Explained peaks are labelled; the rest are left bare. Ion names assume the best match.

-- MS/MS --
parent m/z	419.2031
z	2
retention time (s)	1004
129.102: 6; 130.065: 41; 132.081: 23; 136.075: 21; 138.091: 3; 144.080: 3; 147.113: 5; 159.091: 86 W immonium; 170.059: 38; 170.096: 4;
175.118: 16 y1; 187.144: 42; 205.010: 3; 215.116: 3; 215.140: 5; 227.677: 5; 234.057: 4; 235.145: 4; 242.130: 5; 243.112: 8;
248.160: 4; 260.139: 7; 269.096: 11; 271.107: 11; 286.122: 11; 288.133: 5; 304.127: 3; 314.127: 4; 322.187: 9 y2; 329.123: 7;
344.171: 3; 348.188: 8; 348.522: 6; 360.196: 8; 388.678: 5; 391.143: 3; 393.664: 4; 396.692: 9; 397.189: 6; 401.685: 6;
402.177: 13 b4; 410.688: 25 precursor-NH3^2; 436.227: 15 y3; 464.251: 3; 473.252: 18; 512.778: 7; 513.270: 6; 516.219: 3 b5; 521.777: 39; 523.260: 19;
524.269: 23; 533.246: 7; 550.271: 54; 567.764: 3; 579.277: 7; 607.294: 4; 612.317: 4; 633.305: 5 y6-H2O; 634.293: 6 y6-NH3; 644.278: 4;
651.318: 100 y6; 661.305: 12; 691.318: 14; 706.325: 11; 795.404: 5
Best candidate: WASGNFR
How sure: more likely than not
Neutral mass: 836.392 Da

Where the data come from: The specimen is from Homo sapiens. Proteolytic enzyme: trypsin. Mass spectrometer: Orbitrap Exploris 480. Fragmentation method: HCD.